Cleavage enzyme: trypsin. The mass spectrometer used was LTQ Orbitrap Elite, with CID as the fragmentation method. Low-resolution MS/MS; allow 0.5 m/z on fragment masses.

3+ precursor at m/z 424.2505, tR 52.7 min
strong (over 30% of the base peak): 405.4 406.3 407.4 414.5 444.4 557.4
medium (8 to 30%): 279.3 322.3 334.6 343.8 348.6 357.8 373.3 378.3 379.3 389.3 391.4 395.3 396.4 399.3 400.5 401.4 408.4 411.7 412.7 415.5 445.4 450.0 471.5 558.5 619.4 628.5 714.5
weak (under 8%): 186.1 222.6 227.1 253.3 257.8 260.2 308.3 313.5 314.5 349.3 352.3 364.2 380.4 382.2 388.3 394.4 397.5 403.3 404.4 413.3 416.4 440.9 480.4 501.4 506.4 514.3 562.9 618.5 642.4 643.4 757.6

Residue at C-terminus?
Lysine, symbol K.

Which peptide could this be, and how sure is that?
GKNVDEALAILK
Certainty: 99%

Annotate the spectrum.
- y2, 260.2
- y3, 373.3
- y4, 444.4
- y5, 557.4
- y5 2+, 279.3
- y6, 628.5
- y7, 757.6
- b2, 186.1
- b4, 399.3
- b5, 514.3
- b6, 643.4
- b6 2+, 322.3
- b7, 714.5
- b7 2+, 357.8
- b8 2+, 414.5
- b9 2+, 450.0
- b10 2+, 506.4
- b11 2+, 562.9
- y11 3+ or b8-H2O 2+, 405.4
- y4 13C, 445.4
- y5 13C, 558.5

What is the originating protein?
Large ribosomal subunit protein uL22 (rplV, Q18CG1), residues 26 to 37.

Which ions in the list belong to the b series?
b2, b4, b5, b6, b7, b8, b9, b10 and b11.

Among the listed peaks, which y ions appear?
y2, y3, y4, y5, y6 and y7.

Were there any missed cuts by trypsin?
Cleavage did not occur after K2; the total is 1.